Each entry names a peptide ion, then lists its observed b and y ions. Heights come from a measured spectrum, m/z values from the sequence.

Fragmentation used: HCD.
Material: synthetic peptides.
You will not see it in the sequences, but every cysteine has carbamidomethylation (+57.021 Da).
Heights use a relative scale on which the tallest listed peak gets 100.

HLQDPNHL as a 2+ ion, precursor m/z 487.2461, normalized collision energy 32
132.10:16(y1)  251.15:90(b2)  269.16:67(y2)  379.21:16(b3)  383.20:11(y3)  480.26:53(y4)
494.24:74(b4)  705.33:100(b6)  723.34:14(y6)  836.43:21(y7)

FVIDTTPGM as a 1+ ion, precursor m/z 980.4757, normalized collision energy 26
207.08:2(y2)  247.14:20(b2)  304.13:100(y3)  360.23:12(b3)  405.18:35(y4)  475.26:26(b4)
506.23:2(y5)  576.30:25(b5)  621.25:4(y6)  677.35:56(b6)  734.34:8(y7)

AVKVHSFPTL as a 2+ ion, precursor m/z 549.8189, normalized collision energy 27
132.10:20(y1)  171.11:37(b2)  233.15:9(y2)  299.21:9(b3)  330.20:100(y3)  385.22:7(b7^2)
398.28:9(b4)  400.72:11(y7^2)  433.75:17(b8^2)  464.77:100(y8^2)  477.27:25(y4)  484.27:89(b9^2)
514.30:15(y9^2)  535.34:26(b5)  564.30:20(y5)  622.37:10(b6)  701.36:14(y6)  769.44:51(b7)
800.43:17(y7)  866.49:7(b8)  928.53:68(y8)  967.54:12(b9)